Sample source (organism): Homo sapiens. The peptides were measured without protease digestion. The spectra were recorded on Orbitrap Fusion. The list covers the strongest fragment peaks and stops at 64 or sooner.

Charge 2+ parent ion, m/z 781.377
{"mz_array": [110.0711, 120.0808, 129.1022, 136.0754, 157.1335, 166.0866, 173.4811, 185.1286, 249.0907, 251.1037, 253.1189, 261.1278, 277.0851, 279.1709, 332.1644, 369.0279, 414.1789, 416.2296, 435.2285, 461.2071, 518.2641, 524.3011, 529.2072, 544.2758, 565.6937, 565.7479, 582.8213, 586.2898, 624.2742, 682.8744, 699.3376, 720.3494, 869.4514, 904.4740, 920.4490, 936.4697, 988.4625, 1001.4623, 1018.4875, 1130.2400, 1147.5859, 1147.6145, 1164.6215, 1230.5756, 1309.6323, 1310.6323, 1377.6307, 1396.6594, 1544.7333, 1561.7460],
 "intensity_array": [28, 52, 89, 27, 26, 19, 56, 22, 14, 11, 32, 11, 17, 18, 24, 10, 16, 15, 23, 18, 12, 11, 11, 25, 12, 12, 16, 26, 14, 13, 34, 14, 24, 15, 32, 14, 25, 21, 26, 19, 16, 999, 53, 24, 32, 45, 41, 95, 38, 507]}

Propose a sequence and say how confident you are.
AIM(+15.99)ELDDTLKYSF
P(correct): 0.99

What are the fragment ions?
166.0866 -> y1+ +F, 253.1189 -> y2+ +S, 544.2758 -> y4+ +KY, 988.4625 -> y8+, 1230.5756 -> y10+ +EL, 1377.6307 -> y11+ +M(+15.99), 185.1286 -> b2+ +AI, 332.1644 -> b3+ +M(+15.99), 461.2071 -> b4+ +E, 1018.4875 -> b9+, 1309.6323 -> b11+ +KY, 1396.6594 -> b12+ +S, 157.1335 -> a2+, 1561.7460 -> prec+, 120.0808 -> F immonium, 136.0754 -> Y immonium, 1310.6323 -> b11+ isotope

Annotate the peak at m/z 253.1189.
That's y2+ at m/z 253.1189, in other words the last 2 residues (SF), charge 1+.

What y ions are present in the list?
y1, y2, y4, y8, y10 and y11.